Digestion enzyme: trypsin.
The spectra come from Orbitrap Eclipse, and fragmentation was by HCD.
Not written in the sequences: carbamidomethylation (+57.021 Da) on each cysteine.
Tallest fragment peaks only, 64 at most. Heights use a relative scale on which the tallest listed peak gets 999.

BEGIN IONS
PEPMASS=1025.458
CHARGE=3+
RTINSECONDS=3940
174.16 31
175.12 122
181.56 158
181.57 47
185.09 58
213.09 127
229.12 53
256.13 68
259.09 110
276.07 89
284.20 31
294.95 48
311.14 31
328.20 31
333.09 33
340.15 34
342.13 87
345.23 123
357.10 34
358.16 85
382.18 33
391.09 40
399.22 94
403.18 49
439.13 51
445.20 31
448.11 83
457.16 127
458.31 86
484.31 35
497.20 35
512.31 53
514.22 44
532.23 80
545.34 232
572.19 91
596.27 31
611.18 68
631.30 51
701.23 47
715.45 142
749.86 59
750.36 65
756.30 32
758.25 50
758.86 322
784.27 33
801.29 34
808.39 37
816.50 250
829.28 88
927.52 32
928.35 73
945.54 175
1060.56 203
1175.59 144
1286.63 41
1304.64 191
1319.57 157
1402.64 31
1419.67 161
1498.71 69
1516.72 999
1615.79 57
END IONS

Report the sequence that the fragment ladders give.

Taking the precursor at m/z 1025.458 with its charge of 3+, we get a neutral mass of 3073.352 Da.

y ladder as read from the C-terminus, with water plus a proton (19.018) as the base:
y1 175.12: +156.10 = R
y? 345.23: +170.11 = a gap consistent with A + V, or G + L/I
y? 458.31: +113.08 = L/I
y? 545.34: +87.03 = S
y? 715.45: +170.11 = a gap consistent with A + V, or G + L/I
y? 816.50: +101.05 = T
y? 945.54: +129.04 = E
y? 1060.56: +115.02 = D
y? 1175.59: +115.03 = D
y? 1304.64: +129.05 = E
y? 1419.67: +115.03 = D
y? 1516.72: +97.05 = P
y? 1615.79: +99.07 = V
MH+ exceeds the last y ion by 1458.57, corresponding to a gap, left open

b series | from N-terminus | start H+ (1.007):
b? 333.09: +332.08 = a gap, left open
b? 448.11: +115.02 = D
b? 611.18: +163.07 = Y
b? 758.25: +147.07 = F
b? 829.28: +71.03 = A
b? 928.35: +99.07 = V

Joining the ladders at b 928.35 and y 1615.79: 531.23 = a gap, left open

From these steps alone: {332.08}DYFAV{531.23}VPDEDDET{170.11}SL{170.11}R. Each L may be isoleucine.

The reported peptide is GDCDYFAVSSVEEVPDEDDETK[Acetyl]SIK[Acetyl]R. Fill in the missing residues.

GDC[Carbamidomethyl] weighs 332.079, for the gap of 332.08.
SSVEE weighs 531.218, for the gap of 531.23.
K[Acetyl] weighs 170.106, for the gap of 170.11.
K[Acetyl] weighs 170.106, for the gap of 170.11.
Whole peptide: calculated 3073.335 Da, measured 3073.352.

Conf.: fairly high
Interpreted peaks: y(1)+ = 175.12, y(2)+ = 345.23, y(3)+ = 458.31, y(4)+ = 545.34, y(5)+ = 715.45, y(6)+ = 816.50, y(7)+ = 945.54, y(8)+ = 1060.56, y(9)+ = 1175.59, y(10)+ = 1304.64, y(11)+ = 1419.67, y(12)+ = 1516.72, y(12)++ = 758.86, y(13)+ = 1615.79, y(13)++ = 808.39, b(3)+ = 333.09, b(4)+ = 448.11, b(5)+ = 611.18, b(6)+ = 758.25, b(7)+ = 829.28, b(8)+ = 928.35, y(2)-NH3+ = 328.20, y(7)-H2O+ = 927.52, y(10)-H2O+ = 1286.63, y(11)-NH3+ = 1402.64, y(12)-H2O+ = 1498.71, y(12)-H2O++ = 749.86, a(7)+ = 801.29, int PD-CO = 185.09, int PD = 213.09, int VE = 229.12, int EE = 259.09, int DC = 276.07, int IK[Acetyl] = 284.20, int YF = 311.14, int VEE-H2O = 340.15, int PDE = 342.13, int VEE = 358.16, int YFA = 382.18, int DCD = 391.09, int SSVE = 403.18, int CDY = 439.13, int SVEE = 445.20, int PDED = 457.16, int DYFA = 497.20, int PDEDD = 572.19, int PDEDDE = 701.23, y(12)-H2O++ M+1 = 750.36